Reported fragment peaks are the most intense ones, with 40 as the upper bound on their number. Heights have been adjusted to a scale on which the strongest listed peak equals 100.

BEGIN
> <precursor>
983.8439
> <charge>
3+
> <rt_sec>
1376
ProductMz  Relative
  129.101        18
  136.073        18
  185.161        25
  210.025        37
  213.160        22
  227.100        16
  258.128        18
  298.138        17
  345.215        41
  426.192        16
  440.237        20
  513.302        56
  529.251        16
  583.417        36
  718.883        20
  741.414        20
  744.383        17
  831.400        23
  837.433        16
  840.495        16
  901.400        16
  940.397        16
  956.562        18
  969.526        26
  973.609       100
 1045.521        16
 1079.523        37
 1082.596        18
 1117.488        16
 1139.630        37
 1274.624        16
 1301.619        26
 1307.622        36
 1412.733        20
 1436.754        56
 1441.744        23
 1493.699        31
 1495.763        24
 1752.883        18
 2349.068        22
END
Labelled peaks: 345.215 (y3 +PTK), 513.302 (y5 +PA), 741.414 (y7 +EV), 840.495 (y8 +V), 969.526 (y9 +E), 1082.596 (y10 +L), 1139.630 (y11 +G), 1436.754 (y14 +PEA), 718.883 (y14^2+), 213.160 (b2 +LV), 1412.733 (b13), 129.101 (y1-18), 1495.763 (b14-18), 185.161 (a2), 298.138 (int. PEA), 136.073 (immonium Y)
Candidates, best first: {"LVLSVGYSHPVEMTPEAGLEVEVPAPTK": "90%"}
Precursor error: -3.6 ppm
Intensity explained: 42%
Cleavages seen: 10 of 27
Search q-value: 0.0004
From protein: Large ribosomal subunit protein uL6 (rplF, Q6HPP3)
Location: 104-131
Taxon: Bacillus thuringiensis
Observed mass: 2948.510 Da
Order not shown by the fragments: L1-V2, L3-M13, P15-A17, E22-V23, P24-A25, P26-K28

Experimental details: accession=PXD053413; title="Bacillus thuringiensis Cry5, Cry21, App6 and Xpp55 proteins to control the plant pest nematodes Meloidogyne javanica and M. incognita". Derived from Bacillus thuringiensis. Digestion was done with trypsin. The instrument used was TripleTOF 6600.